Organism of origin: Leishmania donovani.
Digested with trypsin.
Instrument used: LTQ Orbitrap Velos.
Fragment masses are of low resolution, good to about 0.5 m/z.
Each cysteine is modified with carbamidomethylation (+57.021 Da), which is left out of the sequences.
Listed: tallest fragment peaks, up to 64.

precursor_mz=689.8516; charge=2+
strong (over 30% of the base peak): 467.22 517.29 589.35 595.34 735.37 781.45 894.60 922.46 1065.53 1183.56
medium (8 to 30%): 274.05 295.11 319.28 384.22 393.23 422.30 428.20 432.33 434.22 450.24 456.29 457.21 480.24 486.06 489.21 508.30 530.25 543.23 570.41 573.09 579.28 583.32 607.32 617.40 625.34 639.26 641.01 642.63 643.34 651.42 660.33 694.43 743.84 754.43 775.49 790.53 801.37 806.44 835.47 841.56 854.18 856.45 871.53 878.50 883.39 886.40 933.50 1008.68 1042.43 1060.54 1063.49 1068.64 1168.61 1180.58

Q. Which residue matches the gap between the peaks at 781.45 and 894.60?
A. gap=113.15; residue=leucine or isoleucine (L/I); residue mass=113.08

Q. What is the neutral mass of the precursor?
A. Mass (neutral) 1377.689 Da, computed as (m/z − 1.00728) × 2.

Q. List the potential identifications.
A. TPDGNLSVFETAK
Conf.: 99%

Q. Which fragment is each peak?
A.
m/z 319.28: y3
m/z 457.21: a5
m/z 467.22: b5-H2O
m/z 595.34: y5
m/z 694.43: y6
m/z 781.45: y7
m/z 894.60: y8
m/z 1008.68: y9
m/z 1042.43: b10-H2O
m/z 1060.54: b10
m/z 1065.53: y10
m/z 1180.58: y11

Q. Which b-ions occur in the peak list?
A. b10.

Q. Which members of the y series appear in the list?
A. y3, y5, y6, y7, y8, y9, y10 and y11.

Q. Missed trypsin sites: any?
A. None were missed.